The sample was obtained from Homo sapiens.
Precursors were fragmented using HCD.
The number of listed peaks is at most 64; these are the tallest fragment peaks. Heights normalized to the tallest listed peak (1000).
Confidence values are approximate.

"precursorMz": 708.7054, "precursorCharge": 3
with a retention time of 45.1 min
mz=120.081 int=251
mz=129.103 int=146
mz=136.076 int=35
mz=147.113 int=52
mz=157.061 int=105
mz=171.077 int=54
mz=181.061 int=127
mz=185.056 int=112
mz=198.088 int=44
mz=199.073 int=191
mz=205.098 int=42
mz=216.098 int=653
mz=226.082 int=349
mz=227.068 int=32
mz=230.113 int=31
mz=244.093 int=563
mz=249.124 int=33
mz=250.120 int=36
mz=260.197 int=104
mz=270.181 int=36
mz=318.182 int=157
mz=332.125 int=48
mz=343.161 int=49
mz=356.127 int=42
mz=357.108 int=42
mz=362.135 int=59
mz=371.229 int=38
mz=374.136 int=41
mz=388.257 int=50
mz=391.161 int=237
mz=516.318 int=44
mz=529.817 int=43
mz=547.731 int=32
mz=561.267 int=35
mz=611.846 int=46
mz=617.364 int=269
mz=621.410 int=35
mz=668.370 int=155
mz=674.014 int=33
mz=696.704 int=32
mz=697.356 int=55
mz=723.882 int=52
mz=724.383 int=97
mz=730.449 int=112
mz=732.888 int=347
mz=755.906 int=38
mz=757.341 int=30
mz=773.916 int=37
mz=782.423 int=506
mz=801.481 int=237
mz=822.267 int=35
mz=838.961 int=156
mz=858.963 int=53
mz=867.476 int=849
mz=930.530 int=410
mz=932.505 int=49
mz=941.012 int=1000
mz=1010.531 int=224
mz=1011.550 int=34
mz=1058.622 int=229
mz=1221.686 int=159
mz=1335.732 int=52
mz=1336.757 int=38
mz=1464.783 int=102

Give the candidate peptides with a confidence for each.
NEFGLVENYKEALTQQLK (confidence 99%)

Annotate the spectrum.
120.081 immonium F, 129.103 y1-H2O, 136.076 immonium Y, 147.113 y1, 205.098 internal FG, 216.098 a2, 226.082 b2-H2O, 227.068 b2-NH3, 230.113 internal TQ, 244.093 b2, 260.197 y2, 270.181 internal GLV, 318.182 internal FGL, 343.161 internal VEN, 371.229 y3-NH3, 374.136 b3-NH3, 388.257 y3, 391.161 b3, 516.318 y4, 529.817 y9^2+, 561.267 b5, 617.364 y5, 668.370 y11^2+, 723.882 y12-H2O^2+, 724.383 y12-NH3^2+, 730.449 y6, 732.888 y12^2+, 773.916 y13-NH3^2+, 782.423 y13^2+, 801.481 y7, 838.961 y14^2+, 858.963 y15-NH3^2+, 867.476 y15^2+, 930.530 y8, 932.505 y16-NH3^2+, 941.012 y16^2+, 1058.622 y9, 1221.686 y10, 1335.732 y11, 1464.783 y12

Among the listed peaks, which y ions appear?
y1, y2, y3, y4, y5, y6, y7, y8, y9, y10, y11, y12, y13, y14, y15 and y16.

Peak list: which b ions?
b2, b3 and b5.

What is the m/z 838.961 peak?
The peak at m/z 838.961 is y14^2+: the last 14 residues (LVENYKEALTQQLK), charge 2+.